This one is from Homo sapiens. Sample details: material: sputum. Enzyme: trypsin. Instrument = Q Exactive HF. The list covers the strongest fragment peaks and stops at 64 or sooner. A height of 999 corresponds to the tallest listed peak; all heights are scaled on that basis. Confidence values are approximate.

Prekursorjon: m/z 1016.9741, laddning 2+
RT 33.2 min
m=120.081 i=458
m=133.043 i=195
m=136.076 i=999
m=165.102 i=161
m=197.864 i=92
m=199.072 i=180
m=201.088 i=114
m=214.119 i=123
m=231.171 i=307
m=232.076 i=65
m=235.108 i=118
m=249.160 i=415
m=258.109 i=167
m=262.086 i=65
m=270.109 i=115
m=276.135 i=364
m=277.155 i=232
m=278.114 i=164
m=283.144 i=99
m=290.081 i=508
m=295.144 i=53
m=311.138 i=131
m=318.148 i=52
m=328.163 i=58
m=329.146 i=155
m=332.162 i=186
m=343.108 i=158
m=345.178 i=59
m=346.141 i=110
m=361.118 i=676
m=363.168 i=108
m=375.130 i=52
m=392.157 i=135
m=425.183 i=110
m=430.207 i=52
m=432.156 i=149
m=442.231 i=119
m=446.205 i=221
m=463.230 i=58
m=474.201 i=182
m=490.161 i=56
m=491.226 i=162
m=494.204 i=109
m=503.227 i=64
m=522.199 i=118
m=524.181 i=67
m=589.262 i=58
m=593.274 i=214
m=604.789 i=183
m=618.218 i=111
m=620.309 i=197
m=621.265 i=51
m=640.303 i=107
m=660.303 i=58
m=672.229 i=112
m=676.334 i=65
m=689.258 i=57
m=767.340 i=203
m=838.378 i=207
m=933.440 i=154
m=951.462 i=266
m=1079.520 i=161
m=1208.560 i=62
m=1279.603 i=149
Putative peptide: FQSSAVM(ox)ALQEAC(cam)EAYLV, near certain
Mods: oxidation on M7 and carbamidomethylation on C13; Elemental formula: C88H137N21O30S2; Calculated monoisotopic mass: 2031.9282 Da; Bond coverage: 10 of 17; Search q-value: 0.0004; Taxon: Homo sapiens; Observed mass: 2031.934 Da; Cleavage: one end was not made by the enzyme; Residues the ladder does not order: F1-Q2, S4-V6, C13-Y16, L17-V18
Interpreted peaks:
m=120.081 i=458 <imm(F)>
m=133.043 i=195 <imm(C(cam))>
m=136.076 i=999 <imm(Y)>
m=165.102 i=161 <?>
m=197.864 i=92 <?>
m=199.072 i=180 <?>
m=201.088 i=114 <?>
m=214.119 i=123 <?>
m=231.171 i=307 <y2>
m=232.076 i=65 <?>
m=235.108 i=118 <?>
m=249.160 i=415 <?>
m=258.109 i=167 <?>
m=262.086 i=65 <?>
m=270.109 i=115 <?>
m=276.135 i=364 <b2>
m=277.155 i=232 <?>
m=278.114 i=164 <?>
m=283.144 i=99 <?>
m=290.081 i=508 <?>
m=295.144 i=53 <?>
m=311.138 i=131 <internal QEA-H2O>
m=318.148 i=52 <internal AVM(ox)>
m=328.163 i=58 <?>
m=329.146 i=155 <internal QEA>
m=332.162 i=186 <internal M(ox)AL>
m=343.108 i=158 <internal EAC(cam)-H2O>
m=345.178 i=59 <internal SSAV>
m=346.141 i=110 <b3-NH3>
m=361.118 i=676 <internal EAC(cam)>
m=363.168 i=108 <b3>
m=375.130 i=52 <?>
m=392.157 i=135 <?>
m=425.183 i=110 <?>
m=430.207 i=52 <?>
m=432.156 i=149 <internal AC(cam)EA>
m=442.231 i=119 <internal ALQE>
m=446.205 i=221 <?>
m=463.230 i=58 <?>
m=474.201 i=182 <?>
m=490.161 i=56 <internal EAC(cam)E>
m=491.226 i=162 <?>
m=494.204 i=109 <?>
m=503.227 i=64 <b5-H2O>
m=522.199 i=118 <?>
m=524.181 i=67 <internal C(cam)EAY>
m=589.262 i=58 <?>
m=593.274 i=214 <?>
m=604.789 i=183 <?>
m=618.218 i=111 <?>
m=620.309 i=197 <b6>
m=621.265 i=51 <?>
m=640.303 i=107 <?>
m=660.303 i=58 <?>
m=672.229 i=112 <?>
m=676.334 i=65 <?>
m=689.258 i=57 <?>
m=767.340 i=203 <b7>
m=838.378 i=207 <b8>
m=933.440 i=154 <?>
m=951.462 i=266 <b9>
m=1079.520 i=161 <b10>
m=1208.560 i=62 <b11>
m=1279.603 i=149 <b12>